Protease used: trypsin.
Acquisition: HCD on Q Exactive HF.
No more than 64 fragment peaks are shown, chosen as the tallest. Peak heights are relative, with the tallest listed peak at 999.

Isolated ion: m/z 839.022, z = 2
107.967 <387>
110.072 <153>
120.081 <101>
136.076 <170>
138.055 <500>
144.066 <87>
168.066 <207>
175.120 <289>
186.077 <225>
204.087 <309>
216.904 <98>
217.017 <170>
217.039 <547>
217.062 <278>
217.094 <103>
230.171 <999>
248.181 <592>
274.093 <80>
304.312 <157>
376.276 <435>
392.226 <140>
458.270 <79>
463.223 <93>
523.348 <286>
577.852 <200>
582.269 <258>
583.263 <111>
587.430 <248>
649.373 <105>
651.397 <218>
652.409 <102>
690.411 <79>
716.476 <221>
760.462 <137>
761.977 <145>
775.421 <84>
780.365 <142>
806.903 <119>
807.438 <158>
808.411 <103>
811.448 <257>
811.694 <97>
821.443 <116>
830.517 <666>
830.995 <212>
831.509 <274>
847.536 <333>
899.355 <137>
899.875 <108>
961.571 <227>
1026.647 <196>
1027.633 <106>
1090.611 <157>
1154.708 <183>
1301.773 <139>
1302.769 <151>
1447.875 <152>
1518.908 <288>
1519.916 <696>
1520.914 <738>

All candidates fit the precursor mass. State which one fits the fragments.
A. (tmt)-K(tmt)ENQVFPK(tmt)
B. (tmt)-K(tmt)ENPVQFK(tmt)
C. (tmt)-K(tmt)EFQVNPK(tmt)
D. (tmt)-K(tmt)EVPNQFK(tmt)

Answer: B
Per candidate, the matched b and y ions number 9 for A, 13 for B, 7 for C and 11 for D.

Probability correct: 0.99
Peak identities: 120.08 imm F | 230.17 tag ion | 376.28 y1 | 523.35 y2 | 577.85 b6(2+) | 587.43 b1 | 651.40 y3 | 716.48 b2 | 830.52 b3 | 847.54 y5 | 961.57 y6 | 1026.65 b5 | 1090.61 y7 | 1154.71 b6 | 1301.77 b7 | 1302.77 b7 M+1